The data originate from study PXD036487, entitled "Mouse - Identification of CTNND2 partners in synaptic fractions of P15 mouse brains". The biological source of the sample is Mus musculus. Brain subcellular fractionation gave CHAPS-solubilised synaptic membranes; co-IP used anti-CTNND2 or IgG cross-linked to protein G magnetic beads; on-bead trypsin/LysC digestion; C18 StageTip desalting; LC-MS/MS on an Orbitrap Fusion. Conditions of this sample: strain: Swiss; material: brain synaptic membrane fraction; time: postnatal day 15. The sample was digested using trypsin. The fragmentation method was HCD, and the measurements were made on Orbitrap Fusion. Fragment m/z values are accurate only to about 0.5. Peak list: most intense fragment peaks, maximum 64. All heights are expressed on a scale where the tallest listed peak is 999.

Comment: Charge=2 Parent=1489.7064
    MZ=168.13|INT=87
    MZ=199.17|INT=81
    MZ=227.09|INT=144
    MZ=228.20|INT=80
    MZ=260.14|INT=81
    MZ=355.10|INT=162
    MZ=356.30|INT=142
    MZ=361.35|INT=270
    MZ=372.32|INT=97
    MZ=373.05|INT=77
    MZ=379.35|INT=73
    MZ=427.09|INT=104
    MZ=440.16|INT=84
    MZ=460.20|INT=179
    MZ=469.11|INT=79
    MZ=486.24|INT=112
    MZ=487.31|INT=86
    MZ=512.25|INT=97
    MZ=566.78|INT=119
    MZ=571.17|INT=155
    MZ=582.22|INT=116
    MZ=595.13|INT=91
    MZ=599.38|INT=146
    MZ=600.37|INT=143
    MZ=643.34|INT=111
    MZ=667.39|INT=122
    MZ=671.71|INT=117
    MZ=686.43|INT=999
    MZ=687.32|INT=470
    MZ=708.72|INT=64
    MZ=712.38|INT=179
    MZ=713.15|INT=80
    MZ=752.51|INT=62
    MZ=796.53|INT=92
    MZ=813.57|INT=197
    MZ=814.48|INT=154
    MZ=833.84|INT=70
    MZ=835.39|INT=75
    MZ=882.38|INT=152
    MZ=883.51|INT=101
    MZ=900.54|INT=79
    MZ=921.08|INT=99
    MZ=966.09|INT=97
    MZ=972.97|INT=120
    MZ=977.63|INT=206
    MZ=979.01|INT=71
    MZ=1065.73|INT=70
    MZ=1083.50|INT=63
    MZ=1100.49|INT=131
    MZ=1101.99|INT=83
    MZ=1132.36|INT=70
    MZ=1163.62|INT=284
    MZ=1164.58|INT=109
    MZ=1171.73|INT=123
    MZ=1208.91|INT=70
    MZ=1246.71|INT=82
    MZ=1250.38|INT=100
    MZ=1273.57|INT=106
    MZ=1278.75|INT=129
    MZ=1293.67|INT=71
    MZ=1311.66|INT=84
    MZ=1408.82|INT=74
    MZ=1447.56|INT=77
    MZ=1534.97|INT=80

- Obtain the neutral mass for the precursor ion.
  A neutral mass of 2977.398 Da follows from (m/z − 1.00728) × 2.

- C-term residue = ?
  K, that is, lysine.

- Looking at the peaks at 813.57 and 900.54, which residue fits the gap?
  It works out to 86.97, which fits serine (S) (residue mass 87.03).

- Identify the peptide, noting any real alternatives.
  - ILEENITSAEASGEQQDGEYQPEVTLK [confident]

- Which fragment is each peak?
  260.14 [y2 +LK], 361.35 [y3 +T], 460.20 [y4 +V], 686.43 [y6 +PE], 977.63 [y8 +YQ], 1163.62 [y10 +GE], 1278.75 [y11 +D], 1534.97 [y13 +QQ], 227.09 [b2 +IL], 599.38 [b5 +EEN], 712.38 [b6 +I], 813.57 [b7 +T], 900.54 [b8 +S], 1100.49 [b10 +AE], 1171.73 [b11 +A], 582.22 [b5-17], 882.38 [b8-18], 199.17 [a2], 796.53 [b7-17 or y7-18], 687.32 [y6 M+1], 1164.58 [y10 M+1]

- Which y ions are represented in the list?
  y2, y3, y4, y6, y8, y10, y11 and y13.

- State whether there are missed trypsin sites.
  Count: 0.

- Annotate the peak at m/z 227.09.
  Ion: b2. m/z: 227.09. Corresponds to the first 2 residues (IL), charge 1+.

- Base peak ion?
  m/z 686.43, ion y6, the last 6 residues (PEVTLK), charge 1+.